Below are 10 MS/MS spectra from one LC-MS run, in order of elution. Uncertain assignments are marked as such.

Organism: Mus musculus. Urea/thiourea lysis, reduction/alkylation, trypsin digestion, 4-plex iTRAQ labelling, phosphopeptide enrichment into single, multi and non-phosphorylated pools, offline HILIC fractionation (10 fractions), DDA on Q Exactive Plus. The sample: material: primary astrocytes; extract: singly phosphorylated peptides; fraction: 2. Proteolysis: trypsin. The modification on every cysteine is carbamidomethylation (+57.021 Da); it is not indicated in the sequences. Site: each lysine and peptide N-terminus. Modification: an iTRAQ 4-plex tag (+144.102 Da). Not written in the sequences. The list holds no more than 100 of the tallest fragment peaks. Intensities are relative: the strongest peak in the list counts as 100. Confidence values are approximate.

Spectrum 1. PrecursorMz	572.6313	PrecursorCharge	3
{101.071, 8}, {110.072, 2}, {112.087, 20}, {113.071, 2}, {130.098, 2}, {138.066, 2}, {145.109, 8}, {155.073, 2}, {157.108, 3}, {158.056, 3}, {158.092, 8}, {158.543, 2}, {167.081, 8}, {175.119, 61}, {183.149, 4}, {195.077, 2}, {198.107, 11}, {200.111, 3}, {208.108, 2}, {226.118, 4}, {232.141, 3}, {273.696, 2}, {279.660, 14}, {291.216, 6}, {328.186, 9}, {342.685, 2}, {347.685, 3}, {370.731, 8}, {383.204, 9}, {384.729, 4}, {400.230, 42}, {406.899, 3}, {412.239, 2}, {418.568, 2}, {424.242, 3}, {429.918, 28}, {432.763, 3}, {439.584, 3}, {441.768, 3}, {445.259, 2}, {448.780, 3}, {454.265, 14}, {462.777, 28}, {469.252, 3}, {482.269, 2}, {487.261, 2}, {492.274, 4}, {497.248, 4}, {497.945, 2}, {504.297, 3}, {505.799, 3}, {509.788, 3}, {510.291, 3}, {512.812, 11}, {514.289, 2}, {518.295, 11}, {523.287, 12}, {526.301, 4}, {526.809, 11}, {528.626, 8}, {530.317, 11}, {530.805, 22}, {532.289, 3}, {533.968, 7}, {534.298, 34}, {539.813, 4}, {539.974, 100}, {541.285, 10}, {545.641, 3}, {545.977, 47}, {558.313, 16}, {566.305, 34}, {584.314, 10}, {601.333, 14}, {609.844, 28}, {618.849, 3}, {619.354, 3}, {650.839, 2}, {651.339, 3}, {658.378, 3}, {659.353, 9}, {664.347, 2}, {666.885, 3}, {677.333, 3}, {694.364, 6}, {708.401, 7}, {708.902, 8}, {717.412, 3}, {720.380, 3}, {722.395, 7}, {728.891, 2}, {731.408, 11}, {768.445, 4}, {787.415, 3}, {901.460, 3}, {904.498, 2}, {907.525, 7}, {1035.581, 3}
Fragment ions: {"539.974": "precursor-H3PO4³⁺", "175.119": "y1", "400.230": "y3", "566.305": "y5-H3PO4", "609.844": "b9-H3PO4²⁺", "462.777": "b6²⁺", "530.805": "y9-H3PO4²⁺", "112.087": "Imm-R-NH3", "558.313": "b3", "279.660": "b3²⁺", "454.265": "b6-NH3²⁺", "530.317": "a3", "526.809": "b7²⁺", "518.295": "b7-NH3²⁺", "541.285": "b3-NH3", "659.353": "y11-H3PO4²⁺", "383.204": "y3-NH3", "328.186": "b4²⁺", "158.092": "y1-NH3", "101.071": "Imm-Q", "145.109": "cleaved tag", "722.395": "b11-H3PO4²⁺", "907.525": "b6-NH3", "694.364": "y6-H3PO4", "384.729": "b5²⁺", "768.445": "b5", "226.118": "QP internal", "469.252": "y4-H3PO4", "157.108": "y1-H2O", "1035.581": "b7-NH3", "347.685": "y6-H3PO4²⁺", "658.378": "b10-H3PO4²⁺", "412.239": "b2-NH3"}
Top hit: RQEPLRQPS[Phospho]PQR
Match confidence: confident

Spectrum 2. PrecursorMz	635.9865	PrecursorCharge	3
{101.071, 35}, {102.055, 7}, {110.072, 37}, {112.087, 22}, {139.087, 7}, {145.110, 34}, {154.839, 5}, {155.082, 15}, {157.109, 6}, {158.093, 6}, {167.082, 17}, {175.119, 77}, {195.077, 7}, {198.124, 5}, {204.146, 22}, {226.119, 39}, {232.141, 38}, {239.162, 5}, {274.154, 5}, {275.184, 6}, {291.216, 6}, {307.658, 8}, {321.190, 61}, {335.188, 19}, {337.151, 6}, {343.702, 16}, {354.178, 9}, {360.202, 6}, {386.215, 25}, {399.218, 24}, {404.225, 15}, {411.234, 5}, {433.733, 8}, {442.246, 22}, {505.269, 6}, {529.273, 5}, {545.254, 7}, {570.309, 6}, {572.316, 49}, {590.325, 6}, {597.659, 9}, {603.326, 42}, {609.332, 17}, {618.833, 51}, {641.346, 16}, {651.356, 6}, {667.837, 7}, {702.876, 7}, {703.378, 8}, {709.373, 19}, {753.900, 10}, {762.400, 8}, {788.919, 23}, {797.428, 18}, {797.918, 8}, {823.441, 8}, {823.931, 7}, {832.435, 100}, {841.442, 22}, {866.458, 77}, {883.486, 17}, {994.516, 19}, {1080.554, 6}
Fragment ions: {"175.119": "y1", "866.458": "y7-NH3", "618.833": "y10²⁺", "572.316": "b5-H3PO4", "603.326": "precursor-H3PO4³⁺", "226.119": "PQ internal", "232.141": "b1", "101.071": "Imm-Q", "145.110": "cleaved tag", "386.215": "b3-H2O", "788.919": "y14-H3PO4²⁺", "442.246": "y7²⁺", "204.146": "a1", "112.087": "Imm-R-NH3", "709.373": "PQAQQR internal", "994.516": "y8-NH3", "797.428": "b7-H3PO4", "883.486": "y7", "641.346": "y5-NH3", "404.225": "b3", "354.178": "PQQ internal", "703.378": "y12-H3PO4²⁺ iso1", "433.733": "y7-NH3²⁺", "702.876": "y12-H3PO4²⁺", "158.093": "y1-NH3", "157.109": "y1-H2O", "275.184": "a2", "570.309": "y9²⁺", "198.124": "PQ-CO internal"}
Top hit: SATVS[Phospho]PQQPQAQQRR
Match confidence: confident

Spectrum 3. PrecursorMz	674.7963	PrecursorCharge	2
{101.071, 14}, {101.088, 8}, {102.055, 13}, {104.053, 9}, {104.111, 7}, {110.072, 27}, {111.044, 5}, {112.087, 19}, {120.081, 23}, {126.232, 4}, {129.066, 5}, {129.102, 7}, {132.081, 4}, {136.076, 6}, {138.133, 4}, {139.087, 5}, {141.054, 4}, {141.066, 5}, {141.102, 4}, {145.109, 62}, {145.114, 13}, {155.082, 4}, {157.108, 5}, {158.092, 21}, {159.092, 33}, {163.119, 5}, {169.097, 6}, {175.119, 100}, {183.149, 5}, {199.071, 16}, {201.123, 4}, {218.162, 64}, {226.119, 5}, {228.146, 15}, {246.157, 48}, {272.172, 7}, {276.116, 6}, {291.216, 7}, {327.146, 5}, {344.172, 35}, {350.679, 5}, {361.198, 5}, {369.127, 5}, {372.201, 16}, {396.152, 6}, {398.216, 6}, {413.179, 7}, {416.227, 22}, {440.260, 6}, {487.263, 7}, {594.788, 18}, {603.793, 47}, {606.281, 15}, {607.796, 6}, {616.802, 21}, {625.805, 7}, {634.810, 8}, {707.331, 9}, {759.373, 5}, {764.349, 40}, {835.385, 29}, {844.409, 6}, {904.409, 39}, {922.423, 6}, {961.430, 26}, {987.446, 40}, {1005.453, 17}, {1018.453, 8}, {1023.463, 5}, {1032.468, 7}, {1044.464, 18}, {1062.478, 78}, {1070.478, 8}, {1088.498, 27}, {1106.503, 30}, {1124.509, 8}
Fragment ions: {"175.119": "y1", "218.162": "a1", "145.109": "cleaved tag", "246.157": "b1", "764.349": "y7", "904.409": "y9-H3PO4", "344.172": "y2-NH3", "159.092": "Imm-W", "835.385": "y8", "416.227": "b3-H3PO4", "158.092": "y1-NH3", "112.087": "Imm-R-NH3", "1005.453": "y10-H3PO4", "606.281": "y5", "101.071": "AG-CO internal", "104.053": "Imm-M", "707.331": "y6", "487.263": "b4-H3PO4", "625.805": "precursor-H3PO4²⁺", "759.373": "b8-H3PO4", "361.198": "y2", "157.108": "y1-H2O", "129.066": "AG internal"}
Top hit: TTS[Phospho]AGTGGMWR
Match confidence: leaning
Close rivals: TT[Phospho]SAGTGGMWR - doubtful

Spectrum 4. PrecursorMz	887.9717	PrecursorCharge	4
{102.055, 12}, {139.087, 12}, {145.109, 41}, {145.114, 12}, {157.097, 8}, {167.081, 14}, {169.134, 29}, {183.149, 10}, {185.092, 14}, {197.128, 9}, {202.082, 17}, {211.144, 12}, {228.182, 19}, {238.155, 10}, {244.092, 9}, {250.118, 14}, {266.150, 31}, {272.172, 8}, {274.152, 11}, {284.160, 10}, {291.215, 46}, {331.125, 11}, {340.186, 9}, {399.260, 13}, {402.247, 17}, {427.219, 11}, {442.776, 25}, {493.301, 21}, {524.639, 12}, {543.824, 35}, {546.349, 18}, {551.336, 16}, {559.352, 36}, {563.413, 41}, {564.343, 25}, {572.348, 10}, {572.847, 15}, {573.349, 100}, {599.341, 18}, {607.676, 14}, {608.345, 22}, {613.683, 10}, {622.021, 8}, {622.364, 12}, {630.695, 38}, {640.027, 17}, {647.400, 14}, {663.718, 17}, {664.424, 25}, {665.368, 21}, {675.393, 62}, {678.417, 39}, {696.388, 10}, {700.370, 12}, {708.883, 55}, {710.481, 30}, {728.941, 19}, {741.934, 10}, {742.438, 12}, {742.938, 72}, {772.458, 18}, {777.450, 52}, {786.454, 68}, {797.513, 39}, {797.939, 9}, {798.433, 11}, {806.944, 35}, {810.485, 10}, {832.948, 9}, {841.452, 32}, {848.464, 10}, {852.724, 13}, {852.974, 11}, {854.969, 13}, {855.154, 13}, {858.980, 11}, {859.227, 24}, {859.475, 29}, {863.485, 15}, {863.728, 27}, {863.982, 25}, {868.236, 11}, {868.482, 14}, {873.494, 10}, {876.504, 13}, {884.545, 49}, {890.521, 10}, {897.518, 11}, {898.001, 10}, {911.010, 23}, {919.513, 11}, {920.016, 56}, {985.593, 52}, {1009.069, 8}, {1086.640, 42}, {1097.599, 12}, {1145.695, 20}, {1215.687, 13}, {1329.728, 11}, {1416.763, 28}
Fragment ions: {"573.349": "b6²⁺", "742.938": "b9²⁺", "786.454": "b10²⁺", "675.393": "b3", "920.016": "b13-H3PO4²⁺", "708.883": "y10²⁺", "777.450": "b10-H2O²⁺", "985.593": "y6", "884.545": "y5", "291.215": "y1", "1086.640": "y7", "563.413": "y2", "145.109": "cleaved tag", "797.513": "y4", "678.417": "b8²⁺", "806.944": "y12²⁺", "543.824": "y7²⁺", "841.452": "y13-H3PO4²⁺", "266.150": "PVS-H2O internal", "710.481": "y3", "169.134": "PV-CO internal", "1416.763": "y10", "863.728": "precursor-H3PO4⁴⁺ iso1", "863.982": "precursor-H3PO4⁴⁺ iso2", "442.776": "y5²⁺", "564.343": "b6-H2O²⁺", "608.345": "y8²⁺", "493.301": "y6²⁺", "665.368": "y9²⁺", "1145.695": "b6", "546.349": "b2", "599.341": "y8-H2O²⁺", "202.082": "SN internal", "402.247": "KE internal", "863.485": "precursor-H3PO4⁴⁺", "647.400": "a3", "185.092": "SP internal", "167.081": "SP-H2O internal", "399.260": "y4²⁺", "1215.687": "y8", "876.504": "b12-H2O²⁺", "524.639": "b10³⁺", "102.055": "Imm-E", "700.370": "y10-NH3²⁺", "211.144": "PL internal", "274.152": "b1", "427.219": "PLES internal", "331.125": "SNE internal", "1329.728": "y9", "798.433": "y12-NH3²⁺", "284.160": "PVS internal", "183.149": "PL-CO internal", "810.485": "PTKPLE internal", "873.494": "b5", "340.186": "PLE internal", "197.128": "PV internal", "244.092": "NE internal", "797.939": "y12-H2O²⁺", "157.097": "SP-CO internal"}
Top hit: EKEPTKPLESPTS[Phospho]PVSNETTSSFKK
Match confidence: fairly confident
Close rivals: EKEPTKPLES[Phospho]PTSPVSNETTSSFKK - doubtful

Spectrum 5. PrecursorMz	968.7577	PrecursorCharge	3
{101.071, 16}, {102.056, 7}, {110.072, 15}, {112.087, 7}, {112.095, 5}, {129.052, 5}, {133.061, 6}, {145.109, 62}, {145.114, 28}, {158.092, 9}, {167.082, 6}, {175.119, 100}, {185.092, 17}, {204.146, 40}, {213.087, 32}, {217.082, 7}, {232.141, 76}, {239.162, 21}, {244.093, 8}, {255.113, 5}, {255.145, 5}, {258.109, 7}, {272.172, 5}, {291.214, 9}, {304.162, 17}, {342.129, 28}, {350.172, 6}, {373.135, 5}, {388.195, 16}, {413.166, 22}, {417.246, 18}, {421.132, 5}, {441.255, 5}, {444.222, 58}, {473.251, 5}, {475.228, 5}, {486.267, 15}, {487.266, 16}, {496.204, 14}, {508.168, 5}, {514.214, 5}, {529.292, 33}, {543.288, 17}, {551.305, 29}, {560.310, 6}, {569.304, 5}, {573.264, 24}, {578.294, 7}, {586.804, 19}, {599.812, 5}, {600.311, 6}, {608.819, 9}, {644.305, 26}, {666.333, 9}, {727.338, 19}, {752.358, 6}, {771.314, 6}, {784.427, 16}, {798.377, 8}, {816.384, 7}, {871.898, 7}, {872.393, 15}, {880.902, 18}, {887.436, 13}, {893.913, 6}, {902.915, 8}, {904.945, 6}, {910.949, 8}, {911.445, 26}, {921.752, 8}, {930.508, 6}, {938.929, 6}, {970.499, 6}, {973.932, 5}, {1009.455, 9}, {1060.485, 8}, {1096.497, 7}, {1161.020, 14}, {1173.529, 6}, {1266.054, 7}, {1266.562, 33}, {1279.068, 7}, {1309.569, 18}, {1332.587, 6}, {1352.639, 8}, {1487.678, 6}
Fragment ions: {"175.119": "y1", "232.141": "b1", "145.109": "cleaved tag", "444.222": "b3", "204.146": "a1", "551.305": "y10-H3PO4²⁺", "342.129": "PDE internal", "644.305": "b5", "573.264": "b4", "413.166": "PDEA internal", "727.338": "b6-H2O", "417.246": "y3", "304.162": "y2", "101.071": "Imm-Q", "486.267": "y4-H3PO4", "1161.020": "b21²⁺", "608.819": "y11-H3PO4²⁺", "158.092": "y1-NH3", "666.333": "y12-H3PO4²⁺", "902.915": "y16-H3PO4²⁺", "798.377": "b7-H2O", "816.384": "b7", "112.087": "Imm-R-NH3", "102.056": "Imm-E", "258.109": "AAD internal", "514.214": "PDEAT internal", "373.135": "DQE internal"}
Top hit: SPDEATAADQESEDDLSASRTS[Phospho]LER
Match confidence: fairly confident
Close rivals: SPDEATAADQESEDDLS[Phospho]ASRTSLER - doubtful; SPDEATAADQESEDDLSAS[Phospho]RTSLER - doubtful

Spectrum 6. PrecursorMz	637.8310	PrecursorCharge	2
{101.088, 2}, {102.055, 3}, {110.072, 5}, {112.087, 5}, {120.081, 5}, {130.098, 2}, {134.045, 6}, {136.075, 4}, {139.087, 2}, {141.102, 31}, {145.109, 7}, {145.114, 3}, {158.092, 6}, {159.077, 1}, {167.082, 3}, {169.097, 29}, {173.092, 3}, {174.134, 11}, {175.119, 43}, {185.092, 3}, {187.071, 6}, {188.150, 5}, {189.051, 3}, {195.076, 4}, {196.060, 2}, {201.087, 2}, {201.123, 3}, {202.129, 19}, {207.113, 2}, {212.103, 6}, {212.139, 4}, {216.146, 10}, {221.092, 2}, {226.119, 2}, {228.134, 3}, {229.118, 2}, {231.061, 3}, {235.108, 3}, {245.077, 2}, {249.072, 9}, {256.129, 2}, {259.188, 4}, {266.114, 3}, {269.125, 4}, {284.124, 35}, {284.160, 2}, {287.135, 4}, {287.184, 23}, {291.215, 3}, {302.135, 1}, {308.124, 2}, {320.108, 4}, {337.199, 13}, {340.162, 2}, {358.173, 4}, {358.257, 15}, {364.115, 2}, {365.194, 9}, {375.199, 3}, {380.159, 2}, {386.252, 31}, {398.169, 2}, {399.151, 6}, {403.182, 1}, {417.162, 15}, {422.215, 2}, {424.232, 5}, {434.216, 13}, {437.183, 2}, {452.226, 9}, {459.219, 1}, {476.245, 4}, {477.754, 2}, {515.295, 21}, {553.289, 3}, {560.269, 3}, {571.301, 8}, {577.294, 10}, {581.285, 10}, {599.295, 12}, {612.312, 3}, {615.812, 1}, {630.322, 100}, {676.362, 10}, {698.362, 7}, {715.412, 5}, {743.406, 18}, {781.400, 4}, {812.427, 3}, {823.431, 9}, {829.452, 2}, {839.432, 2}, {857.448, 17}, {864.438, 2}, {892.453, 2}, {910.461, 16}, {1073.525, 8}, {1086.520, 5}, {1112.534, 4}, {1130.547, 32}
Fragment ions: {"175.119": "y1", "284.124": "TAE-H2O internal", "202.129": "b1", "910.461": "y8", "434.216": "b3-H2O", "337.199": "a2", "599.295": "b4", "174.134": "a1", "577.294": "y5", "676.362": "y6", "581.285": "b4-H2O", "365.194": "b2", "823.431": "y7", "452.226": "b3", "1073.525": "y9", "571.301": "a4", "698.362": "b5", "145.109": "cleaved tag", "158.092": "y1-NH3", "112.087": "Imm-R-NH3", "120.081": "Imm-F", "424.232": "a3", "476.245": "y4", "358.173": "y3-NH3", "781.400": "b6-H2O", "287.135": "y2-NH3", "136.075": "Imm-Y", "375.199": "y3", "560.269": "y5-NH3", "102.055": "Imm-E", "380.159": "YSF-H2O internal", "398.169": "YSF internal", "892.453": "y8-H2O", "403.182": "TTAE internal", "459.219": "y4-NH3", "302.135": "TAE internal"}
Top hit: GYSFVTTAER
Match confidence: confident

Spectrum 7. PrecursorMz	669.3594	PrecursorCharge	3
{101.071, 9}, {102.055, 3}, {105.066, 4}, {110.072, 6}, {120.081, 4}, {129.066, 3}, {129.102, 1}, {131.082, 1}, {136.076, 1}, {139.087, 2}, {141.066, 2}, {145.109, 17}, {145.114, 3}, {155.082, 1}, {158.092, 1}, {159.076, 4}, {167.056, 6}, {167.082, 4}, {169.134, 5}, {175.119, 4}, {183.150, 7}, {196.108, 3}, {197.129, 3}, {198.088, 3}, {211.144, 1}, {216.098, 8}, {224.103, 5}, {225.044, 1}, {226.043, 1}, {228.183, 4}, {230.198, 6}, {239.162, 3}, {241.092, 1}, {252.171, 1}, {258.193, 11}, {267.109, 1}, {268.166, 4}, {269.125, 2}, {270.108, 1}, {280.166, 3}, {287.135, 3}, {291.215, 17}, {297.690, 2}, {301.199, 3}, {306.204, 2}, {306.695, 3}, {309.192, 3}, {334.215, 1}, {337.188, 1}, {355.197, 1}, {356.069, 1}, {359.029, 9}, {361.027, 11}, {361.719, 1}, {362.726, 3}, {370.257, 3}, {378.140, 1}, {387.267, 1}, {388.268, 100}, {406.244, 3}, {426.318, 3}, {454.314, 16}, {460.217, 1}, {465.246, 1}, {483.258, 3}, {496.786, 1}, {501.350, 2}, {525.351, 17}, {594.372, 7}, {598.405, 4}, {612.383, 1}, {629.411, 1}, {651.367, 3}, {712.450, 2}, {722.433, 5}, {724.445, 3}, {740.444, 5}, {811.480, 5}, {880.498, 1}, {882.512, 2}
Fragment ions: {"388.268": "y2", "291.215": "y1", "525.351": "b4", "145.109": "cleaved tag", "454.314": "b3", "258.193": "b1", "101.071": "Imm-Q", "216.098": "SQ internal", "183.150": "PI-CO internal", "594.372": "b5-H2O", "230.198": "a1", "722.433": "b6-H2O", "811.480": "b7", "169.134": "PV-CO internal", "740.444": "b6", "268.166": "PVA internal", "598.405": "y4", "159.076": "AS internal", "724.445": "y6-H3PO4", "370.257": "y2-H2O", "197.129": "PV internal", "362.726": "y6-H3PO4²⁺", "287.135": "ASQ internal", "198.088": "SQ-H2O internal", "426.318": "a3", "483.258": "PVASQ internal", "882.512": "y8-H3PO4", "141.066": "AS-H2O internal", "269.125": "ASQ-H2O internal", "501.350": "y3", "712.450": "a6", "612.383": "b5", "211.144": "PI internal", "355.197": "PVAS internal", "880.498": "b8-H2O", "334.215": "y5-H3PO4²⁺", "378.140": "S[Phospho]PI internal", "131.082": "AS-CO internal"}
Top hit: LPVASQASQGTGS[Phospho]PIPK
Match confidence: fairly confident

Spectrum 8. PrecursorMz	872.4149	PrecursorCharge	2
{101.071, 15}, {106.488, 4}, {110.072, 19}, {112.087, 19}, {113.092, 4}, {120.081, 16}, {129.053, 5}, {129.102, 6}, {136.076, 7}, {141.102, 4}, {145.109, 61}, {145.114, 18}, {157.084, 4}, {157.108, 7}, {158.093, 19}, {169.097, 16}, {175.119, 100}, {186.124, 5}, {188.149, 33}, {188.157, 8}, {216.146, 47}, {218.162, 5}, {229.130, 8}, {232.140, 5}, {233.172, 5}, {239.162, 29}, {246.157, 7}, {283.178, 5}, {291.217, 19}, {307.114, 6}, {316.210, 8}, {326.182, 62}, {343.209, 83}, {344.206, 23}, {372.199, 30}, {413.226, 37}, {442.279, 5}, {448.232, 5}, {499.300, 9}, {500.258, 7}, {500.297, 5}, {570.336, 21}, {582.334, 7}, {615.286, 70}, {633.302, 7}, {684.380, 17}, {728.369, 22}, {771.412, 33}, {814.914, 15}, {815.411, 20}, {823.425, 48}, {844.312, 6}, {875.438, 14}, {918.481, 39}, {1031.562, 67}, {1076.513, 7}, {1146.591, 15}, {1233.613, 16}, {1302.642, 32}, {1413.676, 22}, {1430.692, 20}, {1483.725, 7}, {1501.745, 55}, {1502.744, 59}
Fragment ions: {"175.119": "y1", "343.209": "y3", "615.286": "b5-H3PO4", "1031.562": "y10", "326.182": "y3-NH3", "145.109": "cleaved tag", "823.425": "precursor-H3PO4²⁺", "216.146": "b1", "918.481": "y9", "413.226": "b3-H3PO4", "771.412": "y8", "188.149": "a1", "1302.642": "y13-H3PO4", "344.206": "b2", "728.369": "b6-H3PO4", "570.336": "y6", "1430.692": "y14-H3PO4", "158.093": "y1-NH3", "112.087": "Imm-R-NH3", "684.380": "y7", "169.097": "PA internal", "1233.613": "y12", "120.081": "Imm-F", "101.071": "Imm-Q", "1146.591": "y11", "875.438": "b7-H3PO4", "499.300": "y5", "229.130": "y2-NH3", "316.210": "a2", "500.258": "b4-H3PO4", "1076.513": "b9-H3PO4", "246.157": "y2", "157.108": "y1-H2O", "442.279": "y4", "141.102": "PA-CO internal"}
Top hit: AQS[Phospho]SDLFSNAGVPAR
Match confidence: fairly confident

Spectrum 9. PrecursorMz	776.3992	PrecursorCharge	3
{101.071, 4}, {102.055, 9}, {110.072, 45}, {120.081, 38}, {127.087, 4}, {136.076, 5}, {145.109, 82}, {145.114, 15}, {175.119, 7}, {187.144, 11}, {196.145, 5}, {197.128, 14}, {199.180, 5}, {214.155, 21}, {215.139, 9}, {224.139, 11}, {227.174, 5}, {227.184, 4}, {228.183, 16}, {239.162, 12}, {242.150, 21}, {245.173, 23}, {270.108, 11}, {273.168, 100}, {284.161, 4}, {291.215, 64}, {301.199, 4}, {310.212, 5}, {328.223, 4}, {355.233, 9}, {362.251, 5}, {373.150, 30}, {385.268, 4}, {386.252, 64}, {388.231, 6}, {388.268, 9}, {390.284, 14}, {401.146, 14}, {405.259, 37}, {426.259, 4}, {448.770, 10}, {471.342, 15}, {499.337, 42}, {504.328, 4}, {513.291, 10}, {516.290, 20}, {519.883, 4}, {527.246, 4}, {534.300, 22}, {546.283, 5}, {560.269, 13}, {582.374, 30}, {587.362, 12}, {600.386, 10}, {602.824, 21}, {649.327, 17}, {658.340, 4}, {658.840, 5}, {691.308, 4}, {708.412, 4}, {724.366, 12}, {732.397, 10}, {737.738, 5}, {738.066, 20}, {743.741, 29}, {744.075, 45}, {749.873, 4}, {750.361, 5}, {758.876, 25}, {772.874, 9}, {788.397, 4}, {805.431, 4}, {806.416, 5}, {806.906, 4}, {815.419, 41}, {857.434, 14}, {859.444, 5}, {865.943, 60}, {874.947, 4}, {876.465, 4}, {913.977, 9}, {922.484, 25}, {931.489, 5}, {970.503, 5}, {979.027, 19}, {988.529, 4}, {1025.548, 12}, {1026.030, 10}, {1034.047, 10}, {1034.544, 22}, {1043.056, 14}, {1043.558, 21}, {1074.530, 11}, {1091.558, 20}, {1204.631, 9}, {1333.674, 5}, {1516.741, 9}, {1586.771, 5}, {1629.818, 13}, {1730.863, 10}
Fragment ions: {"273.168": "b1", "145.109": "cleaved tag", "291.215": "y1", "386.252": "b2", "865.943": "y14-H3PO4²⁺", "744.075": "precursor-H3PO4³⁺ iso1", "499.337": "b3", "815.419": "y13-H3PO4²⁺", "405.259": "y2", "582.374": "b4-H2O", "743.741": "precursor-H3PO4³⁺", "758.876": "y12-H3PO4²⁺", "922.484": "y15-H3PO4²⁺", "245.173": "a1", "534.300": "y3", "602.824": "y9²⁺", "1091.558": "y8", "516.290": "y3-H2O", "979.027": "y16-H3PO4²⁺", "649.327": "y4", "471.342": "a3", "197.128": "LT-H2O internal", "1629.818": "y13-H3PO4", "724.366": "y11²⁺", "1074.530": "y8-NH3", "187.144": "LT-CO internal", "600.386": "b4", "215.139": "LT internal", "1204.631": "y9", "102.055": "Imm-E", "1516.741": "y12-H3PO4", "388.231": "y2-NH3", "199.180": "LL-CO internal", "310.212": "LLT-H2O internal", "859.444": "y6-NH3", "658.840": "y10-H2O²⁺ iso1", "1333.674": "y10", "546.283": "y8²⁺", "227.174": "LL internal", "788.397": "y5-NH3", "101.071": "Imm-Q", "876.465": "y6", "658.340": "y10-H2O²⁺", "805.431": "y5", "328.223": "LLT internal"}
Top hit: QLLTLS[Phospho]NELSQARDENK
Match confidence: confident

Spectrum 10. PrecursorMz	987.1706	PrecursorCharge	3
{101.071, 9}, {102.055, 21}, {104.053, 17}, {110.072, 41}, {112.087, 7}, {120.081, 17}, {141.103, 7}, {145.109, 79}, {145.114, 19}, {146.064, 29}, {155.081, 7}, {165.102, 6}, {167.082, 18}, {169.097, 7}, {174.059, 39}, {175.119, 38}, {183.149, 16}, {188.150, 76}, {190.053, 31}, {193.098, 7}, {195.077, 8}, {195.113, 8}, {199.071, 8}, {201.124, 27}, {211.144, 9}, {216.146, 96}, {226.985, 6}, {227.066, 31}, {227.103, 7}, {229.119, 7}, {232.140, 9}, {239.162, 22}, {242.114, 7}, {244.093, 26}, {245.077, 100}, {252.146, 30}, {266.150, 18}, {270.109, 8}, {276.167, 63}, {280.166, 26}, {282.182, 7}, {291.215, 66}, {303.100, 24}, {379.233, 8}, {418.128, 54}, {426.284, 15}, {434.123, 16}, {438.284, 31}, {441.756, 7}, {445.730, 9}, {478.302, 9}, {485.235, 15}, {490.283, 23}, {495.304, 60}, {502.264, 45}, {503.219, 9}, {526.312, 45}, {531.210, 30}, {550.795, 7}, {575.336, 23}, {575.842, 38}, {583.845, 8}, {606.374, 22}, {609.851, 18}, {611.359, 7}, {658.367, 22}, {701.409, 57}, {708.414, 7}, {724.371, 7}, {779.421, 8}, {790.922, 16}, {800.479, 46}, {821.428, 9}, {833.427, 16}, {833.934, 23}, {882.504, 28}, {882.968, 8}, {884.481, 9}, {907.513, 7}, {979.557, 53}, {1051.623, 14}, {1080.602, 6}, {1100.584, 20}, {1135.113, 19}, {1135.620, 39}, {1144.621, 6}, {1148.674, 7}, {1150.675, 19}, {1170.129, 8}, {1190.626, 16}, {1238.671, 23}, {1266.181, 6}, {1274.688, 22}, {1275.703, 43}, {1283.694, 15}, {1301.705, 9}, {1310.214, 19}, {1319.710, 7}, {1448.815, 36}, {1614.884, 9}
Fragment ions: {"216.146": "b1", "145.109": "cleaved tag", "188.150": "a1", "276.167": "y2", "495.304": "b4-H3PO4", "979.557": "y9", "502.264": "y4", "1135.620": "y22-H3PO4²⁺ iso1", "175.119": "y1", "1448.815": "y14", "882.504": "y8", "1238.671": "y12", "490.283": "y9²⁺", "102.055": "Imm-E", "1135.113": "y22-H3PO4²⁺", "266.150": "PPA internal", "426.284": "b3", "485.235": "y4-NH3", "478.302": "PPALV internal", "1614.884": "y16-H3PO4", "379.233": "PPAL internal", "282.182": "PAL internal", "441.756": "y8²⁺", "112.087": "Imm-R-NH3", "1080.602": "y10"}
Top hit: APLS[Phospho]PSLNSRPS[Phospho]PISATPPALVPETR
Match confidence: leaning